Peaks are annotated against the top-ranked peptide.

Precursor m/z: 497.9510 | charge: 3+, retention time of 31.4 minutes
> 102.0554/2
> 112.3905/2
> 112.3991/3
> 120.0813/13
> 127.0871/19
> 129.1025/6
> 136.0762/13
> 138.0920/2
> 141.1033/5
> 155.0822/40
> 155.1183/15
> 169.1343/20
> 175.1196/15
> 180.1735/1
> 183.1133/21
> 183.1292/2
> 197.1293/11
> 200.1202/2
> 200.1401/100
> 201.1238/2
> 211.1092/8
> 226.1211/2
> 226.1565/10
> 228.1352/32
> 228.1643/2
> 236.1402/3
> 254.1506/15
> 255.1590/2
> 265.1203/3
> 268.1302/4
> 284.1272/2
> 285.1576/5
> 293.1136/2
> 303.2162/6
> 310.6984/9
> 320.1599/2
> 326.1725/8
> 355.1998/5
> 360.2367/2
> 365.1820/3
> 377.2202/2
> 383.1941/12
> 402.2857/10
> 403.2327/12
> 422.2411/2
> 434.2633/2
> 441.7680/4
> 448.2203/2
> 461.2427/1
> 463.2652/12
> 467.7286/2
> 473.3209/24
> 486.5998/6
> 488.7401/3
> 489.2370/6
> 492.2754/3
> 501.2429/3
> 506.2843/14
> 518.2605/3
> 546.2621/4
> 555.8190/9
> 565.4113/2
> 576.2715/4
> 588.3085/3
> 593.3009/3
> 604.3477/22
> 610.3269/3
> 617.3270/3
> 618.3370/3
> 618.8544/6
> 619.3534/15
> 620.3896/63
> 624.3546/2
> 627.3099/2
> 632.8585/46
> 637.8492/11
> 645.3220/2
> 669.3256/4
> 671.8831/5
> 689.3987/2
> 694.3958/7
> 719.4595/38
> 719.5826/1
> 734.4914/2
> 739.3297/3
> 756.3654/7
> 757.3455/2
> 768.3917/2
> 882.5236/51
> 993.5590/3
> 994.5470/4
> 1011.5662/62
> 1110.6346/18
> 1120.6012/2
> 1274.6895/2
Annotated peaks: imm(E) 102.06 | imm(F) 120.08 | GP-CO internal 127.09 | imm(Y) 136.08 | GP internal 155.08 | PV-CO internal 169.13 | y1 175.12 | PV internal 197.13 | a2 200.14 | b2-NH3 211.11 | b2 228.14 | GPV internal 254.15 | EY-CO internal 265.12 | b3-NH3 268.13 | b3 285.16 | EY internal 293.11 | y2 303.22 | y5^2+ 310.70 | PVE internal 326.17 | y6^2+ 360.24 | b4-NH3 365.18 | GPVE internal 383.19 | y3 402.29 | y10^3+ 403.23 | y11^3+ 422.24 | y7^2+ 441.77 | b5-H2O 463.27 | y4 473.32 | PVEY internal 489.24 | parent-NH3^3+ 492.28 | y8^2+ 506.28 | y9^2+ 555.82 | PVEYV internal 588.31 | b6-NH3 593.30 | y10^2+ 604.35 | b6 610.33 | y5 620.39 | y11^2+ 632.86 | y12^2+ 689.40 | y6 719.46 | b7-NH3 756.37 | y7 882.52 | y8-H2O 993.56 | y8-NH3 994.55 | y8 1011.57 | y9 1110.63
Top candidate: NLGPVEYVFAVKR (0.99)
PTMs: none | Calculated monoisotopic mass: 1490.8245 Da | Precursor error: +4.4 ppm | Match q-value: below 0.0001 | Measured neutral mass: 1490.831 Da | Residues the ladder does not order: none

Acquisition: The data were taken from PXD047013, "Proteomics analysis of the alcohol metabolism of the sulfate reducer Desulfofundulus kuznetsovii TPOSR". The sample under study is from Desulfofundulus sp. TPOSR. Conditions of this sample: strain: TPOSR (DSM 110707); genome: GCF_011393055.1; material: cells; treatment: lactate (20 mM) as electron donor; time: mid-exponential phase. The proteins had been digested by trypsin. Spectra from Orbitrap Exploris 480, fragmentation method HCD.